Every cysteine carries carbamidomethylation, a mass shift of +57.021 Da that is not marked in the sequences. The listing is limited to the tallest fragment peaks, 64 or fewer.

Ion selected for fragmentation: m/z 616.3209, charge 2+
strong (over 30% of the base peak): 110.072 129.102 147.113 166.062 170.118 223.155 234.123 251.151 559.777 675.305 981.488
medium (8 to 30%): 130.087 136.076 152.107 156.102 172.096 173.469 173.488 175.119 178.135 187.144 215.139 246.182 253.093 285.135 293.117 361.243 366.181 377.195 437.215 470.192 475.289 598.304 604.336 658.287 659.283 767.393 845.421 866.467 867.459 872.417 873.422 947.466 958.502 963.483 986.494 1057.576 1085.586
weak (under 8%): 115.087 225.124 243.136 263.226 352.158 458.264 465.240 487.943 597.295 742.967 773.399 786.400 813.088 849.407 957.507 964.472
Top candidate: LHDVYENK(+86.04)K, probable
Modifications: hydroxyisobutyrylation on K8 | Precursor mass error: +2.3 ppm | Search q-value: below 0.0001 | Precursor neutral mass: 1230.627 Da | Order not shown by the fragments: none
Marked peaks:
  251.15 b2
  110.07 imm. H
  147.11 y1
  129.10 y1-18
  981.49 y7
  559.78 y8(2+)
  223.16 a2
  130.09 y1-17
  366.18 b3
  361.24 y2
  866.47 y6
  767.39 y5
  136.08 imm. Y
  475.29 y3
  604.34 y4
  963.48 y7-18
  458.26 y3-17
  964.47 y7-17
  465.24 b4

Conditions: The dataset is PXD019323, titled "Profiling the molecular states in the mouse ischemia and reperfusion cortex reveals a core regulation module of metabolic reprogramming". The material is from Mus musculus. Proteins were subjected to digestion with trypsin. The spectra come from Q Exactive Plus, and fragmentation was by HCD.